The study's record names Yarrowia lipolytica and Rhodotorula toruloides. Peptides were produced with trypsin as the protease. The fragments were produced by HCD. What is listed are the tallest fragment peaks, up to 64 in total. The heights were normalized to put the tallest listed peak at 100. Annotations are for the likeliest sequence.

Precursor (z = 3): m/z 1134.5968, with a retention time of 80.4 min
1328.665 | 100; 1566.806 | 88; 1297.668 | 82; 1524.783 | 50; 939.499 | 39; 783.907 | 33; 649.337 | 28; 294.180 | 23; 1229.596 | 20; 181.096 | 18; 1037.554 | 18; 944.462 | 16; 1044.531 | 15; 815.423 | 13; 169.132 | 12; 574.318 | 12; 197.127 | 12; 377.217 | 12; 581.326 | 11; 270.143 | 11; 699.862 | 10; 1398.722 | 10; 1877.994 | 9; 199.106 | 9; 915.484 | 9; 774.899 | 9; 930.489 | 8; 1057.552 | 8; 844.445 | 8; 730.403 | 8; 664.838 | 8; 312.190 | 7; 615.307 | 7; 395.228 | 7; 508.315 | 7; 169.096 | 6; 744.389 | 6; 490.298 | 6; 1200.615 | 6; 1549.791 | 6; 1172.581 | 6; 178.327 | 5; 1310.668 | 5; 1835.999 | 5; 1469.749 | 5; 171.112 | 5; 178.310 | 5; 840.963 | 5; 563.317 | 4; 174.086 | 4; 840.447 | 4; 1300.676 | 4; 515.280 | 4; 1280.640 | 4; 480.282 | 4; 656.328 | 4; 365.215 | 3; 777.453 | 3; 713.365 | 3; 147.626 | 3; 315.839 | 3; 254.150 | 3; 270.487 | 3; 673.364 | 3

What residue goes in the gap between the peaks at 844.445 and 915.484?
Observed 71.039, residue mass 71.037, matched to alanine (A).

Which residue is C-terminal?
Lysine [K].

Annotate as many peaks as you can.
169.096 (b2-NH3); 169.132 (internal VP-CO); 171.112 (internal PT-CO); 181.096 (internal PT-H2O); 197.127 (internal VP); 199.106 (internal PT); 254.150 (internal GVP); 270.143 (internal PAT); 294.180 (internal PVP); 312.190 (internal PTL); 395.228 (internal PVPT); 480.282 (internal PTLPA); 508.315 (internal PVPTL); 515.280 (b5); 574.318 (y5); 581.326 (internal PTLPAT); 615.307 (b13²⁺); 649.337 (y13²⁺); 656.328 (b7-NH3); 664.838 (b14²⁺); 699.862 (y14²⁺); 713.365 (b15²⁺); 730.403 (y7); 744.389 (b8); 774.899 (y16-H2O²⁺); 783.907 (y16²⁺); 815.423 (b9); 840.447 (y17²⁺); 844.445 (y8); 915.484 (y9); 930.489 (y19-H2O²⁺); 939.499 (y19²⁺); 944.462 (b10); 1037.554 (y21²⁺); 1044.531 (y10); 1057.552 (b11); 1172.581 (b12); 1200.615 (y12); 1229.596 (b13); 1280.640 (y13-NH3); 1297.668 (y13); 1300.676 (a14); 1310.668 (b14-H2O); 1328.665 (b14); 1398.722 (y14); 1469.749 (y15); 1524.783 (b16); 1549.791 (y16-NH3); 1566.806 (y16); 1877.994 (y19)

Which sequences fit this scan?
KGESISAAAEIDGVPVPTLPATPGVEANGVGEQIK
Probability correct: 99%
Could also be: -

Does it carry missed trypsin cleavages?
1 skipped, after K1.

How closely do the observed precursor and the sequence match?
The expected m/z is 1134.5981, making the error -1.2 ppm.